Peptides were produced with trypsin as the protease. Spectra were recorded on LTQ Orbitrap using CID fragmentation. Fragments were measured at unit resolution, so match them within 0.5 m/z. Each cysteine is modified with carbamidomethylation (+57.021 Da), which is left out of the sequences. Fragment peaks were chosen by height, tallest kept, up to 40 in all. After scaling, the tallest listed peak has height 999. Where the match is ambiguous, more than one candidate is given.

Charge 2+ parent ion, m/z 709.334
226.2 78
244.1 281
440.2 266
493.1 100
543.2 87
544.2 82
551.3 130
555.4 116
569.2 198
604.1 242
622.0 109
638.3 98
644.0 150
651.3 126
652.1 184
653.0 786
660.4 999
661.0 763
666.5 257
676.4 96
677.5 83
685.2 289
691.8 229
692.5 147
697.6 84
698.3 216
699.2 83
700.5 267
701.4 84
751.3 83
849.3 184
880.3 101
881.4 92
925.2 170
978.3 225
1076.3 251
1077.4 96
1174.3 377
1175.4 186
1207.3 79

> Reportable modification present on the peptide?
Yes. Modification entry: phosphorylation on S3.

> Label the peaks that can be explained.
prec-H3PO4^2 at 660.4; y11^2 at 653.0; b10 at 1174.3; y2 at 244.1; prec-H2O^2 at 700.5; y4 at 440.2; b8 at 978.3; y6 at 698.3; y5 at 569.2; b10 13C at 1175.4; b7 at 849.3; y5-H2O at 551.3; y10-H3PO4^2 at 555.4; b8-H3PO4 at 880.3; b4 at 493.1; b7-H3PO4 at 751.3; y6 13C at 699.2; y10 at 1207.3; y2-H2O at 226.2

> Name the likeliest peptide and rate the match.
IPS(ph)DNLEEPVPK
Confidence in the match: secure, 99%
Could also be: -